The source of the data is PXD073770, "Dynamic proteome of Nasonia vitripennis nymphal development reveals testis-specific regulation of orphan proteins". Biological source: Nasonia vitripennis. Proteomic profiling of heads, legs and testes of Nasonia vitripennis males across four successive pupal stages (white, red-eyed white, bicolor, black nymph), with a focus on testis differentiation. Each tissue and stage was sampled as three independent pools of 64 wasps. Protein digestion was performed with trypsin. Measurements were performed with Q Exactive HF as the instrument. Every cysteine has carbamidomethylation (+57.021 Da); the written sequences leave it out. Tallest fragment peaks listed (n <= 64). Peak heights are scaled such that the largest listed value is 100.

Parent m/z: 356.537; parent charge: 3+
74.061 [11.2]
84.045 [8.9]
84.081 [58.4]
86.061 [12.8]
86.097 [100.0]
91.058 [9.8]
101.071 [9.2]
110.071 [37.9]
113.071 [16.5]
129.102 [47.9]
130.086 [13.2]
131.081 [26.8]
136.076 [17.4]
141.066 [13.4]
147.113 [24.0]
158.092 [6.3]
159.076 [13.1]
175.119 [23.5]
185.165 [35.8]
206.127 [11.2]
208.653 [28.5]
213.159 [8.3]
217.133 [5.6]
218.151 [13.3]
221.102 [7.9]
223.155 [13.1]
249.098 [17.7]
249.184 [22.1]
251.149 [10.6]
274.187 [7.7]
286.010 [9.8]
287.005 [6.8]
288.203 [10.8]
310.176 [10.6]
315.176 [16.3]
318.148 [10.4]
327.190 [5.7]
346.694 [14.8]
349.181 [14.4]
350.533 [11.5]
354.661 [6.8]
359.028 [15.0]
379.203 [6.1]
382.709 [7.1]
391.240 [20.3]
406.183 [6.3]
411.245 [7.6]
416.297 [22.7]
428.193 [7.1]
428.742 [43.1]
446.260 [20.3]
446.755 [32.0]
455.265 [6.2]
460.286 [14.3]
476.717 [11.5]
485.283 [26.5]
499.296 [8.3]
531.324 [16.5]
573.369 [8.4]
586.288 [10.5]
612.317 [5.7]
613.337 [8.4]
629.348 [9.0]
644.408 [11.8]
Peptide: GTQHLDLRK - 99%
Modified residues: none
Formula: C45H78N16O14
Theoretical neutral mass: 1066.5883 Da
Cleavages seen: 6 of 8
Taxon: Nasonia vitripennis
Measured neutral mass: 1066.589 Da
Identified fragments:
147.11,y1 +K
74.06,y1++
416.30,y3 +LR
208.65,y3++
531.32,y4 +D
644.41,y5 +L
391.24,y6++ +H
455.27,y7++ +Q
159.08,b2 +GT
129.10,y1-H2O
130.09,y1-NH3
446.26,y7-H2O++
446.76,y7-NH3++
141.07,b2-H2O
406.18,b4-H2O
131.08,a2
350.53,precursor-H2O+++
84.05,imm(Q-NH3)
84.08,imm(K-NH3)
86.10,imm(L/I)
101.07,imm(Q)
110.07,imm(H)